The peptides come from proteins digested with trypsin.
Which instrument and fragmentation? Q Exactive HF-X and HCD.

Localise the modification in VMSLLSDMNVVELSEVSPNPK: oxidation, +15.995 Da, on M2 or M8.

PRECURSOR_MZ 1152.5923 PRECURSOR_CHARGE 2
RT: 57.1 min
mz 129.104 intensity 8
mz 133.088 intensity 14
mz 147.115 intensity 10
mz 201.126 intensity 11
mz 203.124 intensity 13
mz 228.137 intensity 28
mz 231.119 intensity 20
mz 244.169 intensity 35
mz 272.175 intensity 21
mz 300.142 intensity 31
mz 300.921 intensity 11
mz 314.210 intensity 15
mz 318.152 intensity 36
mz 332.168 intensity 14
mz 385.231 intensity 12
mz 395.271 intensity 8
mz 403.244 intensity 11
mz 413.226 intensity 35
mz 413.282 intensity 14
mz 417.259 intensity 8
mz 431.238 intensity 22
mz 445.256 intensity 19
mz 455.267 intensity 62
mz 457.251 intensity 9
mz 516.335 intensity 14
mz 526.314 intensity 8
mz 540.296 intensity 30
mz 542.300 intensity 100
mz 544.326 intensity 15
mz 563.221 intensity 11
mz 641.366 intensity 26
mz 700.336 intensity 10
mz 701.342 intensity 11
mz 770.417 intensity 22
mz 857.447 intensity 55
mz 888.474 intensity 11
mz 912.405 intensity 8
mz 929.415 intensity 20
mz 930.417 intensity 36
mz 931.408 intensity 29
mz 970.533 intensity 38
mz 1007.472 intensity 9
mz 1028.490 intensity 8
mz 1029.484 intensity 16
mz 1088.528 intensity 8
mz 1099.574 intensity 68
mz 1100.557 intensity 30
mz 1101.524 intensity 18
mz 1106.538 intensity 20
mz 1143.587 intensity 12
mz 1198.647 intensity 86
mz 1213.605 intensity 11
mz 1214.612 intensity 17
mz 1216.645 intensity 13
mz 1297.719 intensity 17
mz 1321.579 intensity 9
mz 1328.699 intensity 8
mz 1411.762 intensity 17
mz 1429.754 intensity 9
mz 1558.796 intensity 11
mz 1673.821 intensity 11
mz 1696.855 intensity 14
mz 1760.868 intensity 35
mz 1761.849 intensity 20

The modification is assigned to M8: VMSLLSDM[+15.9949]NVVELSEVSPNPK. For b_3 at 318.152, b_4 at 431.238 and y_16 at 1760.868, M8 gives a match and placement on M2 gives none.

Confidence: 0.99
Interpreted peaks: 129.104: y_1-H2O; 147.115: y_1; 201.126: int(SL); 203.124: a_2; 231.119: b_2; 244.169: y_2; 300.142: b_3-H2O; 314.210: int(SLL); 318.152: b_3; 332.168: int(MSL); 403.244: a_4; 413.226: b_4-H2O; 431.238: b_4; 445.256: int(MSLL); 455.267: y_4; 526.314: b_5-H2O; 542.300: y_5; 544.326: b_5; 641.366: y_6; 770.417: y_7; 857.447: y_8; 970.533: y_9; 1007.472: b_9; 1088.528: b_10-H2O; 1099.574: y_10; 1106.538: b_10; 1143.587: parent-H2O^2; 1198.647: y_11; 1297.719: y_12; 1411.762: y_13; 1558.796: y_14; 1673.821: y_15; 1696.855: y_16-CH4SO; 1760.868: y_16